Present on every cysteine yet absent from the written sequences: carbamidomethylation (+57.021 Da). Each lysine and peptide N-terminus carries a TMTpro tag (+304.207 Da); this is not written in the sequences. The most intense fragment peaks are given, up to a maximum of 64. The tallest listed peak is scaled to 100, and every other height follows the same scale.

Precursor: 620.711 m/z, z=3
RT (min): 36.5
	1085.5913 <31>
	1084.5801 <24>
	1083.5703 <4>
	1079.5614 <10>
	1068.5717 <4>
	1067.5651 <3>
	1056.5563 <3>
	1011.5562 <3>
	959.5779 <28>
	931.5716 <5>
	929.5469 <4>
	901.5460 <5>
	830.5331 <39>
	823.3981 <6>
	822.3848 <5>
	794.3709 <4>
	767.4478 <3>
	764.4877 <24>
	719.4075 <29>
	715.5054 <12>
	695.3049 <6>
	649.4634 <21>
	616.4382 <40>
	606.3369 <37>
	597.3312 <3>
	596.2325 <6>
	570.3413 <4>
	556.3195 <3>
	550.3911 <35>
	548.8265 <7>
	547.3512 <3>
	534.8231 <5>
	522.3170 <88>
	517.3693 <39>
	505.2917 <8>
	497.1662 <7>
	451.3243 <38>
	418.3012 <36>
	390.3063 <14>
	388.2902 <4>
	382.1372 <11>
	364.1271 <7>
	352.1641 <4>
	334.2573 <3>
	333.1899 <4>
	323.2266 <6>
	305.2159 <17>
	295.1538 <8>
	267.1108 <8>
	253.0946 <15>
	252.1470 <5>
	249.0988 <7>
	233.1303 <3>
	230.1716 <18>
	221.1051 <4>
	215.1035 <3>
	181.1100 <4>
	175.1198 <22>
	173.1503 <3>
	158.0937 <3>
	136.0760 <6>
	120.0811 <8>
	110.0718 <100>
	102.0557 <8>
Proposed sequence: LVVVDEHDVVK
Confidence in the match: 99%
Mods: only the fixed ones | Molecular formula: C72[13C]14H144N16[15N]4O24 | Bonds covered: 10 of 10 | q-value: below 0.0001 | Protein match: 5'-AMP-activated protein kinase subunit gamma-1 (Prkag1, O54950) | Position in protein: 299-309 | Organism: Mus musculus | Neutral mass: 1859.111 Da | Residues the ladder does not order: none
Identified fragments: 451.32 = y1, 550.39 = y2, 649.46 = y3, 764.49 = y4, 901.55 = y5, 418.30 = b1, 517.37 = b2, 616.44 = b3, 715.51 = b4, 830.53 = b5, 959.58 = b6, 548.83 = b7++, 606.34 = b8++, 597.33 = b8-H2O++, 390.31 = a1, 215.10 = int. VD, 249.10 = int. EH-H2O, 253.09 = int. HD, 267.11 = int. EH, 352.16 = int. HDV, 364.13 = int. DEH-H2O, 382.14 = int. DEH, 497.17 = int. DEHD, 102.06 = immonium E, 110.07 = immonium H, 305.22 = cleaved tag

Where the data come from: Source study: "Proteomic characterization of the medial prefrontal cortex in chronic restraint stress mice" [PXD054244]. Species sampled: Mus musculus. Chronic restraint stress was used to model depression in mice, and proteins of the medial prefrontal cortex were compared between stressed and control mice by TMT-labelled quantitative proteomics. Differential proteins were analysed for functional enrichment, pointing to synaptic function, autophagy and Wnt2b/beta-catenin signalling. Conditions of this sample: material: medial prefrontal cortex. Enzymatic digestion was performed using trypsin. The peptides were measured on Orbitrap Fusion Lumos.